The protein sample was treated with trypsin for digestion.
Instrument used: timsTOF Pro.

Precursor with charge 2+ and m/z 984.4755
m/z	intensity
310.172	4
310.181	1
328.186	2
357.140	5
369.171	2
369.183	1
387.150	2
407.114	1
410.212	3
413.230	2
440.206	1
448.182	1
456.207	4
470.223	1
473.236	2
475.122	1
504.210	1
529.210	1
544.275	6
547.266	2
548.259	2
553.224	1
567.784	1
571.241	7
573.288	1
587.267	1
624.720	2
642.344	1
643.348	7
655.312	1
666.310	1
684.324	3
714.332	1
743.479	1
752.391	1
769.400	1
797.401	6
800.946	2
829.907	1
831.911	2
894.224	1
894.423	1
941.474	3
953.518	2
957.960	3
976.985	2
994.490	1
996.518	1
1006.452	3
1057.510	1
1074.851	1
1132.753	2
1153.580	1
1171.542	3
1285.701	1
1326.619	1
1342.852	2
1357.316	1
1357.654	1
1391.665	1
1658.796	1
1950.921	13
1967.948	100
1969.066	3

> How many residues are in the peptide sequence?
The peptide is 17 residues long.

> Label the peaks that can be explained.
310.17 is y2 +YK; 473.24 is y3 +Y; 544.28 is y4 +A; 643.35 is y5 +V; 1057.51 is y8 +NNW; 1171.54 is y9 +N; 357.14 is b4; 456.21 is b5 +V; 571.24 is b6 +D; 684.32 is b7 +L; 797.40 is b8 +L; 1658.80 is b15; 553.22 is b6-18; 666.31 is b7-18; 894.42 is b9-17; 1967.95 is precursor; 328.19 is VDL internal; 387.15 is GDVD internal

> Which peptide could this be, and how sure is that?
SPGDVDLLNNNWVAYYK
Reliability: 0.99